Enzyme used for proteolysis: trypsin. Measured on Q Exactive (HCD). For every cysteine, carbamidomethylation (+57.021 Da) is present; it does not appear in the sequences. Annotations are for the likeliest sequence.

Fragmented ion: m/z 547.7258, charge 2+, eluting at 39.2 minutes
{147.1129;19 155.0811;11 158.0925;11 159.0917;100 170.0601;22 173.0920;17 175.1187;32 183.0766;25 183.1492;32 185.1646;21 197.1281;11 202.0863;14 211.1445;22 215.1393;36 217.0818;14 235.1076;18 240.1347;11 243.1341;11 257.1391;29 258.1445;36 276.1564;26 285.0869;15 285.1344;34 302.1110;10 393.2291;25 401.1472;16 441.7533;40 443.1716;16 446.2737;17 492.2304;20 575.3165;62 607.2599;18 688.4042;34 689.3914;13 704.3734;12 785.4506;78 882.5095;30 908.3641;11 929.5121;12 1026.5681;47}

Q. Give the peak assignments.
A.
147.1129 → y1 +K
276.1564 → y2 +E
492.2304 → y4 +TD
607.2599 → y5 +D
908.3641 → y7 +DW
302.1110 → b2 +WD
258.1445 → y2-18
159.0917 → immonium W

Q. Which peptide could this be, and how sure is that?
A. WDWDTDEK
Match confidence: 0.99

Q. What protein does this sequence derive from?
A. enoyl-[acyl-carrier-protein] reductase (MMYC01_202082, A0A175WB97), residues 406 to 413.

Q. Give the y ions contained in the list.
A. y1, y2, y4, y5 and y7.

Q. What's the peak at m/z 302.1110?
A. The ion observed at m/z 302.1110 is b2. It represents the first 2 residues (WD), charge 1+.